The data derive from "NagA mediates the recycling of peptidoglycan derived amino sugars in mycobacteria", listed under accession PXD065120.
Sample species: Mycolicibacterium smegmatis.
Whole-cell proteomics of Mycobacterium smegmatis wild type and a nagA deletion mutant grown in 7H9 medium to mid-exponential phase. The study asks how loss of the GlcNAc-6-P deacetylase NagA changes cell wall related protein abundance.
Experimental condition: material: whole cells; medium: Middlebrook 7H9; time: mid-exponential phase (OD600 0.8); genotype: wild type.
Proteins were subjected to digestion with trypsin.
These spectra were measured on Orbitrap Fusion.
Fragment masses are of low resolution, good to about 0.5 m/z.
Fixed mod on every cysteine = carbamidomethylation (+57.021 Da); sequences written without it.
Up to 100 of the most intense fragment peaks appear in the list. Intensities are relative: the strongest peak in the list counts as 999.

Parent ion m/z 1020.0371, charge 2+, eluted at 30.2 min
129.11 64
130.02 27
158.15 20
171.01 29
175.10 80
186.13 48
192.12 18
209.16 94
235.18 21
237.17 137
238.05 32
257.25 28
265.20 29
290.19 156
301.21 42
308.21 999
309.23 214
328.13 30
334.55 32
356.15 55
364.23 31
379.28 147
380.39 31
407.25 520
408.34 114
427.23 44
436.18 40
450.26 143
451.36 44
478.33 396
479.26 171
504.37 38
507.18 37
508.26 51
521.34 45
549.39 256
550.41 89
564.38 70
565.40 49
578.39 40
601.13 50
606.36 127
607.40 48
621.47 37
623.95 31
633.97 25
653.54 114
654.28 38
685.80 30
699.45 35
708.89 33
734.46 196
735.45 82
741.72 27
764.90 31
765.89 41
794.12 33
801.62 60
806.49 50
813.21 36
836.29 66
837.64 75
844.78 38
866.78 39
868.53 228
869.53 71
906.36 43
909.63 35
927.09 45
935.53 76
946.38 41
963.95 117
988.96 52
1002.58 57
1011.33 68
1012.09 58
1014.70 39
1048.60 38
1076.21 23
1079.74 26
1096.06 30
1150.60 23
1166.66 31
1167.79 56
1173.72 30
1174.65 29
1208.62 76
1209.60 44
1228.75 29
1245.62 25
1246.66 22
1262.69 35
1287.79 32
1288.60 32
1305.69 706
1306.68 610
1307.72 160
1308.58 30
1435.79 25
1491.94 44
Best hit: AVHVAAGKPPQDSSLAATYR (99%)
Modifications: none; Calculated monoisotopic mass: 2038.0596 Da; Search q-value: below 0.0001; Protein match: Phosphoenolpyruvate carboxylase (ppc, A0QWX4); Residues whose order the peaks leave open: A1-H3, P10-D12, S13-Y19
Peak assignments: 158.15 y1-NH3+, 175.10 y1+, 290.19 b3-H2O+, 308.21 b3+, 379.28 a4+, 407.25 b4+, 408.34 b4+ M+1, 450.26 a5+, 478.33 b5+, 479.26 b5+ M+1, 521.34 a6+, 549.39 b6+, 550.41 b6+ M+1, 564.38 y5-NH3+, 578.39 a7+, 606.36 b7+, 607.40 b7+ M+1, 653.54 y12++, 734.46 b8+, 735.45 b8+ M+1, 868.53 y8+, 869.53 y8+ M+1, 1208.62 y11+, 1209.60 y11+ M+1, 1288.60 y12-NH3+, 1305.69 y12+, 1306.68 y12+ M+1